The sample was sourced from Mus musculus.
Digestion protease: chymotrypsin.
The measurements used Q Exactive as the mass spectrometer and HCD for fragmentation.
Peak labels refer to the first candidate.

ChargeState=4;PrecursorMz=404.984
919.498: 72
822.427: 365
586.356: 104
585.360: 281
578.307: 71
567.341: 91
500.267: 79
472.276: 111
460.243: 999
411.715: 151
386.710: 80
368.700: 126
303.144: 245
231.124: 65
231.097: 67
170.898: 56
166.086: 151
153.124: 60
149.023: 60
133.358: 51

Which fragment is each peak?
  166.086 y1
  303.144 y2
  578.307 y4
  822.427 y6
  411.715 y6²⁺
  460.243 y7²⁺
  472.276 b4
  585.360 b5
  231.097 TE internal

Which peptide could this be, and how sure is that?
IKTEILPPFFKHF
P(correct): 0.99

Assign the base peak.
You are looking at y7²⁺ at m/z 460.243, which corresponds to the last 7 residues (PPFFKHF), charge 2+.

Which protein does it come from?
Splicing factor 3B subunit 1 (Sf3b1, Q99NB9), residues 806 to 818.

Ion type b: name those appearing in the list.
b4 and b5.

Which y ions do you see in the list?
y1, y2, y4, y6 and y7.